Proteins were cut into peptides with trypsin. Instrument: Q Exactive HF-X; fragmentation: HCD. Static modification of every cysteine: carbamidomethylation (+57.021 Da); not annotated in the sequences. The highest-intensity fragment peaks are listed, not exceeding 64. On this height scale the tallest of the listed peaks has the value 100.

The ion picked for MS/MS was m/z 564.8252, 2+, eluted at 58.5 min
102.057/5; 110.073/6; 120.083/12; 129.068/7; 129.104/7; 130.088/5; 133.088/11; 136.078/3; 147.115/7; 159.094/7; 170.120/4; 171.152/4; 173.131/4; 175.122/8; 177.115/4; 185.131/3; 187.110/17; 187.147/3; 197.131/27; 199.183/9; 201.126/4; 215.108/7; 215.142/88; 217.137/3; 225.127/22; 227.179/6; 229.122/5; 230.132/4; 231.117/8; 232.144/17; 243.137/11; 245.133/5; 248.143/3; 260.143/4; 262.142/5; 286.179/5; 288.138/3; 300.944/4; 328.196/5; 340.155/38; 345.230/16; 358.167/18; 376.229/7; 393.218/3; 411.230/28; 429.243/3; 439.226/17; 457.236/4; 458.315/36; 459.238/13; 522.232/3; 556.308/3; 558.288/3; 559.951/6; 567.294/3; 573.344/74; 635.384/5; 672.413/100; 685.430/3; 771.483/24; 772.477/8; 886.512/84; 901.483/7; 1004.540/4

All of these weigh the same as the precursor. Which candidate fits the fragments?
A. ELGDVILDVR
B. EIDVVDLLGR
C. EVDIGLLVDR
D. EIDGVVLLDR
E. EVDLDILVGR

B

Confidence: 0.99
Peak assignments: a1 = 102.057, y1 = 175.122, DV-28 internal = 187.110, LL-28 internal = 199.183, ID-28 internal = 201.126, DV internal = 215.108, a2 = 215.142, b2-18 = 225.127, LL internal = 227.179, ID internal = 229.122, y2 = 232.144, b2 = 243.137, y6-17^2+ = 328.196, b3-18 = 340.155, y3 = 345.230, b3 = 358.167, a4 = 429.243, b4-18 = 439.226, b4 = 457.236, y4 = 458.315, b5 = 556.308, y5 = 573.344, y6 = 672.413, y7 = 771.483, y8 = 886.512